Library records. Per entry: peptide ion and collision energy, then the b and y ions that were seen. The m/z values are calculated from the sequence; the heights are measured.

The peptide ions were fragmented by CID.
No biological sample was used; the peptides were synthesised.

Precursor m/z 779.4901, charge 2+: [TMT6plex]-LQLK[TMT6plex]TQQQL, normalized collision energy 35
(713.943 100%)[b8^2] (649.913 53%)[b7^2] (585.884 23%)[b6^2]
(471.313 22%)[b2] (1215.726 18%)[y8] (974.583 16%)[y6]
(1087.667 13%)[y7] (941.655 12%)[b4] (343.254 9%)[b1]
(1170.761 9%)[b6] (584.397 7%)[b3] (521.855 5%)[b5^2]
(1042.703 5%)[b5] (1298.820 4%)[b7] (617.325 1%)[y5]

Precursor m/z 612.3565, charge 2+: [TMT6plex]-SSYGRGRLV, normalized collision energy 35
(553.817 100%)[b8^2] (497.275 63%)[b7^2] (444.293 14%)[y4]
(780.420 12%)[b5] (567.298 7%)[b3] (317.202 5%)[b1]
(387.271 5%)[y3] (390.714 5%)[b5^2] (820.479 5%)[y7]
(404.234 4%)[b2] (454.259 4%)[y8^2] (624.319 4%)[b4]
(837.442 4%)[b6] (907.511 4%)[y8] (419.224 3%)[b6^2]
(231.170 2%)[y2] (410.743 2%)[y7^2] (657.415 2%)[y6]
(600.394 1%)[y5]

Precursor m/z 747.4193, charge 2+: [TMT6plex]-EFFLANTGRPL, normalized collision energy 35
(633.346 100%)[b9^2] (681.872 54%)[b10^2] (1135.626 22%)[y10]
(653.350 20%)[b3] (766.434 20%)[b4] (837.471 19%)[b5]
(988.557 17%)[y9] (728.405 16%)[y7] (359.213 14%)[b1]
(506.281 13%)[b2] (841.489 12%)[y8] (951.514 10%)[b6]
(657.368 8%)[y6] (1265.684 7%)[b9] (1052.561 6%)[b7]
(543.325 5%)[y5] (229.155 4%)[y2] (442.277 4%)[y4]
(1109.583 4%)[b8] (329.188 3%)[y6^2]

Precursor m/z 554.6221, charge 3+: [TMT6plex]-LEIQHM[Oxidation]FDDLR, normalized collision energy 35
(687.832 100%)[b9^2] (288.203 46%)[y2] (499.271 11%)[b6^2]
(425.753 8%)[b5^2] (713.440 7%)[b4] (630.318 5%)[b8^2]
(665.325 5%)[y5] (475.213 4%)[y7^2] (472.297 3%)[b2]
(812.361 3%)[y6] (175.119 2%)[y1] (403.230 2%)[y3]
(572.805 2%)[b7^2] (585.381 2%)[b3] (595.785 2%)[y9^2]
(850.498 2%)[b5] (518.257 1%)[y4] (949.420 1%)[y7]

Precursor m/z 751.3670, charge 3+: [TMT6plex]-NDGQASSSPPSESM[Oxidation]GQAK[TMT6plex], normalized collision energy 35
(638.824 100%)[y10^2] (976.453 71%)[b8] (447.313 19%)[y2]
(376.276 16%)[y1] (632.393 14%)[y4] (682.340 13%)[y11^2]
(715.357 12%)[b5] (866.460 10%)[y6] (889.421 10%)[b7]
(802.389 7%)[b6] (1276.641 7%)[y10] (433.734 6%)[y6^2]
(725.856 6%)[y12^2] (769.372 6%)[y13^2] (644.320 5%)[b4]
(1179.588 5%)[y9] (1386.633 4%)[b12] (779.428 3%)[y5]
(390.218 2%)[y5^2] (498.255 2%)[y7^2] (575.371 2%)[y3]
(804.890 2%)[y14^2] (995.503 2%)[y7] (459.240 1%)[b2]
(897.430 1%)[y16^2]

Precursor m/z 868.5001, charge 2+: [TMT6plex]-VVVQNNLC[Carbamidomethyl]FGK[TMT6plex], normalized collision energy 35
(1308.693 100%)[y9] (428.307 90%)[b2] (740.396 81%)[y4]
(1081.566 77%)[y7] (1407.762 73%)[y10] (1209.625 70%)[y8]
(329.239 69%)[b1] (527.375 66%)[b3] (655.434 56%)[b4]
(580.366 51%)[y3] (967.523 49%)[y6] (883.520 44%)[b6]
(769.477 43%)[b5] (853.480 41%)[y5] (996.604 41%)[b7]
(433.297 34%)[y2] (1156.635 31%)[b8] (376.276 28%)[y1]
(1360.724 15%)[b10] (1303.703 13%)[b9] (427.244 8%)[y5^2]
(704.384 5%)[y10^2] (654.850 4%)[y9^2] (541.287 3%)[y7^2]

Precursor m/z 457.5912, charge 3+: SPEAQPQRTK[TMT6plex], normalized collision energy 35
(429.772 100%)[y5^2] (593.841 98%)[y8^2] (529.319 66%)[y7^2]
(493.801 36%)[y6^2] (513.230 13%)[b5] (185.092 10%)[b2]
(314.135 9%)[b3] (385.172 8%)[b4] (317.216 5%)[y3^2]
(447.725 4%)[b8^2] (642.367 4%)[y9^2] (376.276 2%)[y1]
(381.245 2%)[y4^2] (477.323 1%)[y2]

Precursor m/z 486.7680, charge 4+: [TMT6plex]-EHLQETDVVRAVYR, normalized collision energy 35
(668.354 100%)[y11^2] (496.272 93%)[b2] (604.325 86%)[y10^2]
(431.767 82%)[y7^2] (539.804 49%)[y9^2] (369.211 40%)[b4^2]
(541.769 34%)[b7^2] (609.356 23%)[b3] (433.732 17%)[b5^2]
(359.213 15%)[b1] (248.639 11%)[b2^2] (305.182 11%)[b3^2]
(724.896 10%)[y12^2] (382.232 6%)[y6^2] (508.288 6%)[y4]
(591.304 6%)[b8^2] (445.905 5%)[y11^3] (529.286 5%)[y13^3]
(437.251 4%)[y3] (503.274 4%)[b11^3] (590.651 4%)[b13^3]
(175.119 3%)[y1] (332.698 3%)[y5^2] (360.205 3%)[y9^3]
(479.595 3%)[b10^3] (536.297 3%)[b12^3] (338.182 2%)[y2]
(737.414 2%)[b4] (803.941 2%)[b12^2] (640.838 1%)[b9^2]
(754.407 1%)[b11^2]

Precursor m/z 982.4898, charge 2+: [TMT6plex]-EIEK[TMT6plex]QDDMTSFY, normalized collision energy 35
(658.859 100%)[b7^2] (601.339 64%)[b3] (891.953 35%)[b11^2]
(818.419 27%)[b10^2] (878.324 27%)[y7] (774.903 20%)[b9^2]
(724.379 19%)[b8^2] (1201.683 7%)[b6] (1363.640 7%)[y9]
(958.597 6%)[b4] (1316.710 6%)[b7] (359.213 5%)[b1]
(472.297 4%)[b2] (1605.767 4%)[y11] (803.387 3%)[y11^2]
(1086.656 3%)[b5] (1447.750 3%)[b8] (1492.683 3%)[y10]

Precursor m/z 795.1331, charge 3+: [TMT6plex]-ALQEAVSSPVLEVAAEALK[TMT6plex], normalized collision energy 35
(376.276 100%)[y1] (489.360 77%)[y2] (560.397 42%)[y3]
(841.498 37%)[b6] (689.440 30%)[y4] (1015.562 28%)[b8]
(760.477 26%)[y5] (742.430 14%)[b5] (831.514 14%)[y6]
(928.530 12%)[b7] (671.393 9%)[b4] (684.919 7%)[y11^2]
(542.350 5%)[b3] (728.435 5%)[y12^2] (930.582 5%)[y7]
(1211.683 5%)[b10] (1324.767 5%)[b11] (1453.810 5%)[b12]
(771.951 2%)[y13^2] (1552.878 2%)[b13]

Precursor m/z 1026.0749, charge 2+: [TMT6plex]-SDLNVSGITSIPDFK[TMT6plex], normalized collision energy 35
(735.424 100%)[y4] (523.344 77%)[y2] (659.356 29%)[b4]
(1528.806 29%)[b13] (1316.726 28%)[b11] (758.425 24%)[b5]
(1293.725 24%)[y10] (902.478 23%)[b7] (1036.588 22%)[y7]
(432.229 18%)[b2] (1203.642 16%)[b10] (1116.610 14%)[b9]
(845.457 13%)[b6] (1206.693 13%)[y9] (935.540 12%)[y6]
(848.508 9%)[y5] (545.313 7%)[b3] (1619.921 6%)[y13]
(1149.672 5%)[y8] (1392.794 5%)[y11] (376.276 4%)[y1]
(1506.837 4%)[y12] (638.371 2%)[y3] (1015.562 2%)[b8]
(1675.874 2%)[b14] (317.202 1%)[b1] (1734.948 1%)[y14]

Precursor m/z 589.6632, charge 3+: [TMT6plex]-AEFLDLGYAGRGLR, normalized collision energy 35
(481.780 100%)[y9^2] (805.429 84%)[b5] (796.935 9%)[b13^2]
(577.318 7%)[b3] (669.370 6%)[y12^2] (430.250 5%)[b2]
(975.535 5%)[b7] (711.883 4%)[b11^2] (733.891 4%)[y13^2]
(345.224 3%)[y3] (690.402 3%)[b4] (175.119 2%)[y1]
(301.207 2%)[b1] (396.727 2%)[y7^2] (425.238 2%)[y8^2]
(740.393 2%)[b12^2] (918.513 2%)[b6] (962.553 2%)[y9]
(315.196 1%)[y6^2] (539.294 1%)[y10^2] (558.347 1%)[y5]
(629.384 1%)[y6] (849.469 1%)[y8]

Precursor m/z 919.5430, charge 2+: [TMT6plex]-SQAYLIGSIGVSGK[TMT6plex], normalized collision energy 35
(933.557 100%)[y8] (792.445 95%)[b5] (676.419 68%)[y5]
(876.535 68%)[y7] (905.529 68%)[b6] (679.361 58%)[b4]
(1046.641 53%)[y9] (520.329 37%)[y3] (1159.725 32%)[y10]
(376.276 26%)[y1] (516.298 26%)[b3] (789.503 26%)[y6]
(1322.788 26%)[y11] (962.551 21%)[b7] (1049.583 21%)[b8]
(1318.757 21%)[b11] (433.297 16%)[y2] (445.261 16%)[b2]
(619.398 16%)[y4] (1219.688 16%)[b10] (1393.825 16%)[y12]
(1462.810 16%)[b13] (1162.667 11%)[b9] (661.898 5%)[y11^2]
(761.446 5%)[y13^2] (1405.789 5%)[b12] (1521.884 5%)[y13]